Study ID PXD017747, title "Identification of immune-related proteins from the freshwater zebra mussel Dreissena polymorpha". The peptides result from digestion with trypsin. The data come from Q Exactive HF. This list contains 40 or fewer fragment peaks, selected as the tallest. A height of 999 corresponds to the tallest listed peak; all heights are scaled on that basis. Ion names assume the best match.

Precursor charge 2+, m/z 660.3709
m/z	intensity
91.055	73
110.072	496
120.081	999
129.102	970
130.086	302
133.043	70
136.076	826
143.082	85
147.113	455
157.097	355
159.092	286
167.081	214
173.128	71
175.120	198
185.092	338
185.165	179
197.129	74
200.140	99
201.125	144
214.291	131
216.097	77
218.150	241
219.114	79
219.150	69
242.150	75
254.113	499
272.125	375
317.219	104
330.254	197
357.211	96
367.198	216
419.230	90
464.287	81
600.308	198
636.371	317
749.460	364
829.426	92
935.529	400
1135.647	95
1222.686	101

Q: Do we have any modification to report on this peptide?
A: No, nothing to report.

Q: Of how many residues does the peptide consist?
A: Length: 12 residues.

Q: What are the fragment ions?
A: y1 +K = 147.11; y2 +A = 218.15; y3 +V = 317.22; y4 +F = 464.29; y6 +TA = 636.37; y7 +L = 749.46; y8 +W = 935.53; y10 +SL = 1135.65; y11 +S = 1222.69; b2 +PS = 185.09; b3 +S = 272.13; y1-H2O = 129.10; y1-NH3 = 130.09; y2-H2O = 200.14; y2-NH3 = 201.13; b2-H2O = 167.08; b3-H2O = 254.11; b4-H2O = 367.20; a2 = 157.10; internal AF = 219.11; internal TAFV = 419.23; Imm-F = 120.08; Imm-W = 159.09

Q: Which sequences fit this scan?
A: PSSLWLTAFVAK, near certain, 99%

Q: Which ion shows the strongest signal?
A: Ion: Imm-F. m/z: 120.081. Corresponds to the immonium ion of phenylalanine.

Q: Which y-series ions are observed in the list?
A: y1, y2, y3, y4, y6, y7, y8, y10 and y11.

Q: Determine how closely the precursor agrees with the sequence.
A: theoretical_mz=660.3715; error=-1.0 ppm.